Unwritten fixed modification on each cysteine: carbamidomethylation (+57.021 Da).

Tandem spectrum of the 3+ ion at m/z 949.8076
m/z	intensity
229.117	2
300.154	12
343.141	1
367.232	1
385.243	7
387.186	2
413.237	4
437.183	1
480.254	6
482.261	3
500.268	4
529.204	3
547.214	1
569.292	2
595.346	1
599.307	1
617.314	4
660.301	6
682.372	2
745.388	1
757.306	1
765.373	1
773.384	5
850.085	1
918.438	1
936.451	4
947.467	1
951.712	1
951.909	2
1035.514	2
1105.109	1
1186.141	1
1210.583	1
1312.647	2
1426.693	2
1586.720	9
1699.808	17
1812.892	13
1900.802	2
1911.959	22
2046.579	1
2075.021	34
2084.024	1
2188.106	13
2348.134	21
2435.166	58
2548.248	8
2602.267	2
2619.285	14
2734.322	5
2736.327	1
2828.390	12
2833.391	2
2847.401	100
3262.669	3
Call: IDALSCLYVILCNHSPQVFHPHVQ (99%)
Chemical formula: C128H195N35O35S2; Mass error: +0.5 ppm; Matched intensity: 90%; Measured neutral mass: 2846.401 Da; Residues whose order the peaks leave open: H14-V18, P21-H22, V23-Q24
Annotation:
mz,ion
480.254,y4
617.314,y5 +H
1312.647,y11
1426.693,y12 +N
1586.720,y13 +C
1699.808,y14 +L
1812.892,y15 +I
1911.959,y16 +V
2075.021,y17 +Y
2188.106,y18 +L
2348.134,y19 +C
2435.166,y20 +S
2548.248,y21 +L
850.085,y21^3
2619.285,y22 +A
2734.322,y23 +D
229.117,b2 +ID
300.154,b3 +A
413.237,b4 +L
500.268,b5 +S
660.301,b6 +C
773.384,b7 +L
936.451,b8 +Y
1035.514,b9 +V
2084.024,b18
2602.267,b22
482.261,b5-H2O
918.438,b8-H2O
385.243,a4
745.388,a7
2847.401,p
387.186,int. DALS
437.183,int. CLY

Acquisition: Organism: Mus musculus. Sample details: treatment: proximity-dependent biotinylation of Lima1 interactors; extract: anti-biotin antibody enrichment of biotinylated peptides. Proteins were subjected to digestion with trypsin. The spectra were recorded on timsTOF Pro. The software merged each recognised isotope cluster into one peak at charge 1.